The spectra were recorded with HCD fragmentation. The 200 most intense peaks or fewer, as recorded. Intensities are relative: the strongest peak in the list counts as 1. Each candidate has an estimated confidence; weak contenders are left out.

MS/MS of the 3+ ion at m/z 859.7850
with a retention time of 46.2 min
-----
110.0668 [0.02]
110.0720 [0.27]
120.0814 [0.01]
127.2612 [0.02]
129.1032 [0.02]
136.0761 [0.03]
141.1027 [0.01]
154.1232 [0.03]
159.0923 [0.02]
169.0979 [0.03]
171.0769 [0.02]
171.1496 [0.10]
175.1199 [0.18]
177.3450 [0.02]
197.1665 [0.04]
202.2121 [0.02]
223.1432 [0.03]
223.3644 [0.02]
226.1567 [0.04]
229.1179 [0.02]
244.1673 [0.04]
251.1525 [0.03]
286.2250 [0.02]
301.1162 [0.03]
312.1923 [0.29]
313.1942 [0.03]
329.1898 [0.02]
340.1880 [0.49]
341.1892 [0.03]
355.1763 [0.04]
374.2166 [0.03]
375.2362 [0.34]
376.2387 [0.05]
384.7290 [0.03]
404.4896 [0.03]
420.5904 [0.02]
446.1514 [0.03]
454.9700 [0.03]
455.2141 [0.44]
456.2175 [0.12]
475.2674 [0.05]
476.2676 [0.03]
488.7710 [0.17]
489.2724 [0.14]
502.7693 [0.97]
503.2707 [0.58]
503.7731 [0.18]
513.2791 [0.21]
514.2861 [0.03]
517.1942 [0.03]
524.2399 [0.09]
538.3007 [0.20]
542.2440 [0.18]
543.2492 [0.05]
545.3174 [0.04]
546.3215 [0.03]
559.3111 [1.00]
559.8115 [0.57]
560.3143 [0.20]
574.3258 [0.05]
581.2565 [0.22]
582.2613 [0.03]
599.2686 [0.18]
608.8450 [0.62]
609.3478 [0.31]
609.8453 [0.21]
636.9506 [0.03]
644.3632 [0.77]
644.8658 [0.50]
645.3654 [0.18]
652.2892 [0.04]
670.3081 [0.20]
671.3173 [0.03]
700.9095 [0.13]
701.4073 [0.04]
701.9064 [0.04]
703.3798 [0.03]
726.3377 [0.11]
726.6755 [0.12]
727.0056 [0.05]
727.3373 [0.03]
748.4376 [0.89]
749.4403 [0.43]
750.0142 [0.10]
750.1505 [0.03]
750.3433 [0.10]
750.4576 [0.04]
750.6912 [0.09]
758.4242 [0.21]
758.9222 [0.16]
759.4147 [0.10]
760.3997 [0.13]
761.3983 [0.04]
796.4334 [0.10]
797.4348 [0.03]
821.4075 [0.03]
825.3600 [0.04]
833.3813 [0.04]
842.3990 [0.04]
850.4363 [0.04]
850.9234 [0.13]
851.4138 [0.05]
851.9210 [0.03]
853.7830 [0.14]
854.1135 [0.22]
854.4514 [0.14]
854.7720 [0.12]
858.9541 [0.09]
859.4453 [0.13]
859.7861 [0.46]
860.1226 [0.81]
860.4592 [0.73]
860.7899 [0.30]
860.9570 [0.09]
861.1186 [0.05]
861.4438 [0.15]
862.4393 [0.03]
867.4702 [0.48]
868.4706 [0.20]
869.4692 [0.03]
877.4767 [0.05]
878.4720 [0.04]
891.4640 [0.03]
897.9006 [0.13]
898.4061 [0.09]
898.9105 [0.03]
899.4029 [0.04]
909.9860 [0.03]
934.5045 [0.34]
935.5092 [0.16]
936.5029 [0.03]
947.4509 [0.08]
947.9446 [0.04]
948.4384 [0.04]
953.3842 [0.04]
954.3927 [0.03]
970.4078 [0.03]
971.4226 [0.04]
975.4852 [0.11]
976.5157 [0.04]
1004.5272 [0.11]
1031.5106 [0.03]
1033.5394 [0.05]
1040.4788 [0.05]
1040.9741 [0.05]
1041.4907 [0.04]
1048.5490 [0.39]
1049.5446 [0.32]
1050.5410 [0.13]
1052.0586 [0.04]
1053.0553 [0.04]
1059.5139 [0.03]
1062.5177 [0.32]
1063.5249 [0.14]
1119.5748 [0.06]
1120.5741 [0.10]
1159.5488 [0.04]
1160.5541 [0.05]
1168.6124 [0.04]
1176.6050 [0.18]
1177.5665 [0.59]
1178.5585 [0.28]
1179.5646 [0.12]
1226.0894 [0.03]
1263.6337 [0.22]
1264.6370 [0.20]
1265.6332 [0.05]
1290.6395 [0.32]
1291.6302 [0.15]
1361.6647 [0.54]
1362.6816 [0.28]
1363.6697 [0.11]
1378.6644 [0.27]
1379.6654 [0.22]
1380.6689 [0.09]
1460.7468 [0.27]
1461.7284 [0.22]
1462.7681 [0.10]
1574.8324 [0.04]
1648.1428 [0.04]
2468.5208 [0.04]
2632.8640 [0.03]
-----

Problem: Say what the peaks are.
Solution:
| m/z | ion |
|---|---|
| 110.0720 | immonium H |
| 175.1199 | y1 |
| 229.1179 | ID internal |
| 251.1525 | HL internal |
| 374.2166 | y3 |
| 475.2674 | y4 |
| 476.2676 | y4 iso1 |
| 502.7693 | b9++ |
| 503.2707 | b9++ iso1 |
| 503.7731 | b9++ iso2 |
| 513.2791 | b4 |
| 514.2861 | b4 iso1 |
| 559.3111 | b10++ |
| 559.8115 | b10++ iso1 |
| 560.3143 | b10++ iso2 |
| 574.3258 | y5 |
| 608.8450 | b11++ |
| 609.3478 | b11++ iso1 |
| 609.8453 | b11++ iso2 |
| 644.3632 | b12++ |
| 644.8658 | b12++ iso1 |
| 645.3654 | b12++ iso2 |
| 700.9095 | b13++ |
| 701.4073 | b13++ iso1 |
| 701.9064 | b13++ iso2 |
| 703.3798 | y6 |
| 758.4242 | b14++ |
| 758.9222 | b14++ iso1 |
| 760.3997 | y7 |
| 761.3983 | y7 iso1 |
| 796.4334 | b7 |
| 797.4348 | b7 iso1 |
| 850.4363 | b8-NH3 |
| 853.7830 | prec-H2O+++ |
| 854.1135 | prec-H2O+++ iso1 |
| 854.4514 | prec-H2O+++ iso2 |
| 859.7861 | prec+++ |
| 860.1226 | prec+++ iso1 |
| 860.4592 | prec+++ iso2 |
| 860.7899 | prec+++ iso3 |
| 861.4438 | y8 |
| 862.4393 | y8 iso1 |
| 867.4702 | b8 |
| 868.4706 | b8 iso1 |
| 869.4692 | b8 iso2 |
| 891.4640 | y17++ |
| 975.4852 | y9 |
| 1004.5272 | b9 |
| 1052.0586 | b20++ |
| 1062.5177 | y10 |
| 1063.5249 | y10 iso1 |
| 1159.5488 | y11-H2O |
| 1160.5541 | y11-H2O iso1 |
| 1177.5665 | y11 |
| 1290.6395 | y12 |
| 1361.6647 | y13 |
| 1460.7468 | y14 |

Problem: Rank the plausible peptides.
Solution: RIQDSPVAHLVAIDSNTGEVTAQR - 0.99

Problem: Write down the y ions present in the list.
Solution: y1, y3, y4, y5, y6, y7, y8, y9, y10, y11, y12, y13, y14 and y17.